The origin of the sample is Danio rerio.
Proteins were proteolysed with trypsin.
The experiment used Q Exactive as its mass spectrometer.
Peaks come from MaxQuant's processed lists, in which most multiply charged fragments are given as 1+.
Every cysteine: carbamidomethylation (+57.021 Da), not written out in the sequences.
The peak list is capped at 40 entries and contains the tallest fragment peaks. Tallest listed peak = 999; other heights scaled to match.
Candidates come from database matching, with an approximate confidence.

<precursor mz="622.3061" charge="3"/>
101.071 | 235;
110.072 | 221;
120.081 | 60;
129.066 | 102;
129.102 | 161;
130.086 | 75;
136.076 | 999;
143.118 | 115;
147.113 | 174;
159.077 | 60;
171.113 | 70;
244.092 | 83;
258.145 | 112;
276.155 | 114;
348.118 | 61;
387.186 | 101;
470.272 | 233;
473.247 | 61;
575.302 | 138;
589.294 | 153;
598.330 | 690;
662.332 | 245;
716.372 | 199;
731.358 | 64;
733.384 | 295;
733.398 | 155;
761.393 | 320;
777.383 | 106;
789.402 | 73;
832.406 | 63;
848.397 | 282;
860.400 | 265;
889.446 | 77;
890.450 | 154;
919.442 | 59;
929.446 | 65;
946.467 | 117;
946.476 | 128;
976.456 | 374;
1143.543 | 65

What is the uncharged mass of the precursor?
1863.896 Da. Working: subtract the proton mass 1.00728 from the m/z, then multiply by 3.

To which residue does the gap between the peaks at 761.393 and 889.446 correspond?
Measured gap 128.053 versus residue mass 128.059: a match to glutamine (Q).

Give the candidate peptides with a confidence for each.
VRVDQYQGADASGLEEK, 99%

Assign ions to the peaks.
101.071 immonium Q | 120.081 b2-NH3²⁺ | 129.066 internal GA | 129.102 y1-H2O | 130.086 y1-NH3 | 136.076 immonium Y | 143.118 internal GL-CO | 147.113 y1 | 159.077 internal AS | 171.113 internal GL | 244.092 internal DQ | 258.145 y2-H2O | 276.155 y2 | 387.186 y3-H2O | 470.272 b4 | 575.302 y5 | 598.330 b5 | 662.332 y6 | 733.398 a6 | 761.393 b6 | 848.397 y8 | 889.446 b7 | 919.442 y9 | 929.446 b8-NH3 | 946.476 b8 | 976.456 y10

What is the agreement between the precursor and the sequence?
The theoretical m/z is 622.3060, which gives an error of +0.1 ppm.

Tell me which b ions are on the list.
b4, b5, b6, b7 and b8.

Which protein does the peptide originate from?
Thioredoxin-like 1 (txnl1, F6NTA0), residues 86 to 102.

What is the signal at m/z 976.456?
The peak at m/z 976.456 is y10: the last 10 residues (GADASGLEEK), charge 1+.